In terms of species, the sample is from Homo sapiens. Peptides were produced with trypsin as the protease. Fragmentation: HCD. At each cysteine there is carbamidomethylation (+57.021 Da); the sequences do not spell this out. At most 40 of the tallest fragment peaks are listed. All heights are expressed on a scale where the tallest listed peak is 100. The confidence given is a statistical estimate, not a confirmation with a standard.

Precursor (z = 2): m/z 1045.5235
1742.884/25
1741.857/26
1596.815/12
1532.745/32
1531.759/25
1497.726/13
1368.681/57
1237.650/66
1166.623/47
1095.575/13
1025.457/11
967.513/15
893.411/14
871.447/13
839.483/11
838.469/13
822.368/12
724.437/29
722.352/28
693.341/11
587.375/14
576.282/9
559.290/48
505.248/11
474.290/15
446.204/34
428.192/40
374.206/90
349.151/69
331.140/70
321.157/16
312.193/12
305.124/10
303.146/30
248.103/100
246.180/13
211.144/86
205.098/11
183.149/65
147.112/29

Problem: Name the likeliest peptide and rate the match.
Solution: (carb)-GFTPLYMAAQENHLEVVK
Assignment confidence: very high

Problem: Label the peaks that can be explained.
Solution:
y1 +K: 147.112
y2 +V: 246.180
y4 +EV: 474.290
y5 +L: 587.375
y6 +H: 724.437
y7 +N: 838.469
y8 +E: 967.513
y9 +Q: 1095.575
y10 +A: 1166.623
y11 +A: 1237.650
y12 +M: 1368.681
y13 +Y: 1531.759
y15^2+ +PL: 871.447
b2 +(carb)-GF: 248.103
b3 +T: 349.151
b4 +P: 446.204
b5 +L: 559.290
b6 +Y: 722.352
b3-H2O: 331.140
b4-H2O: 428.192
a3: 321.157
internal-PL-CO: 183.149
internal-PL: 211.144
internal-TPL: 312.193
internal-PLY: 374.206
internal-PLYM: 505.248
internal-PLYMA: 576.282